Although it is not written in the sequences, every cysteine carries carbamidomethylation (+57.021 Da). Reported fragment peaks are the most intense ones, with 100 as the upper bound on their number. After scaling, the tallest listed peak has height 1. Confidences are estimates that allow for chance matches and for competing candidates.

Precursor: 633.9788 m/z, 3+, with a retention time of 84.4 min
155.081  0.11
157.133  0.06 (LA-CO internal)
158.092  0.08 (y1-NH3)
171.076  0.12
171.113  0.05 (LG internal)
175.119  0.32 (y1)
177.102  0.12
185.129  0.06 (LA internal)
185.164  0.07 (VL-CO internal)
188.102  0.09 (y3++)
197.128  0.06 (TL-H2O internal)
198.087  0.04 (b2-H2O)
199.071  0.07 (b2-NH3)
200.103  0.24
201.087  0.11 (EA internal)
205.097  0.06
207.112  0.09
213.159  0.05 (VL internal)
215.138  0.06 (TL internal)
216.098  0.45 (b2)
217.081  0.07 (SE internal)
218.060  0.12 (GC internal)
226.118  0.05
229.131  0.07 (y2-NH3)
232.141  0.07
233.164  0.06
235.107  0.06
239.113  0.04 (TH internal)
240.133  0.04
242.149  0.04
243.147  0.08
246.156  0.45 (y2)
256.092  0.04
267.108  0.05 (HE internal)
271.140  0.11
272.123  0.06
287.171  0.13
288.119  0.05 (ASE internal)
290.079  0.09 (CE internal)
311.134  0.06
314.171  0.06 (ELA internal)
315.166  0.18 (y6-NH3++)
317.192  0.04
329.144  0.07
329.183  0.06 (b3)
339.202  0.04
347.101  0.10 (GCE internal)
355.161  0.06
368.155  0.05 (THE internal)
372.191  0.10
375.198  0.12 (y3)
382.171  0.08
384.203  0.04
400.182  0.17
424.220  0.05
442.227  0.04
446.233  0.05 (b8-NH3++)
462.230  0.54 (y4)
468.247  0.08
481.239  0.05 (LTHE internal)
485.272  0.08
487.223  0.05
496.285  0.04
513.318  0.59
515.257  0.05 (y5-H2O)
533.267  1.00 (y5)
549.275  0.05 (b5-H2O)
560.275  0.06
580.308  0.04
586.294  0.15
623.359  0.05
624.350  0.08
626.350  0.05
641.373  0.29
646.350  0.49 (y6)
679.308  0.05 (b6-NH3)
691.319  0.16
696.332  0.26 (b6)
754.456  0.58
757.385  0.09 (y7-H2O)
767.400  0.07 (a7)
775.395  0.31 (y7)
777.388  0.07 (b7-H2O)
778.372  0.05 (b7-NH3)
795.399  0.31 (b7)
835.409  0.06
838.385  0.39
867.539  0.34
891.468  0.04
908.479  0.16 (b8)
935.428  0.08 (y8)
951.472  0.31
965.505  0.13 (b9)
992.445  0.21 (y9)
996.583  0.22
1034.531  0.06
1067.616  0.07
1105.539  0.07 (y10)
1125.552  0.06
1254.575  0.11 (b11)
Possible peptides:
1) NTLTHEVLGCELASEAR, confident, 99%
PTMs: only the fixed ones; Theoretical neutral mass: 1898.9156 Da; Mass error: -0.6 ppm; Matched intensity: 55%; Protein match: Sarcosine oxidase, delta subunit family (SPO1745, Q5LSM2); Residues: 70-86; Protein's organism: Ruegeria pomeroyi; Order taken from the database: N1-T2, T4-E6
Probable second peptide in the scan: AGAAEILQPALGR, charge 2, m/z 633.86; its peaks: b3 200.103, y2 232.141, b4 271.140, b5 400.182, y5 513.318, b7 626.350, y6 641.373, y7 754.456, y8 867.539, y9 996.583, y10 1067.616

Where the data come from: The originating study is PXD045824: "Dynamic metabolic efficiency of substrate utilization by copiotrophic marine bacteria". The study's record names Alteromonas macleodii and Ruegeria pomeroyi DSS-3. Conditions of this sample: strain: DSS-3; material: cells; medium: acetate. Enzyme used for proteolysis: trypsin. Instrument: Orbitrap Fusion.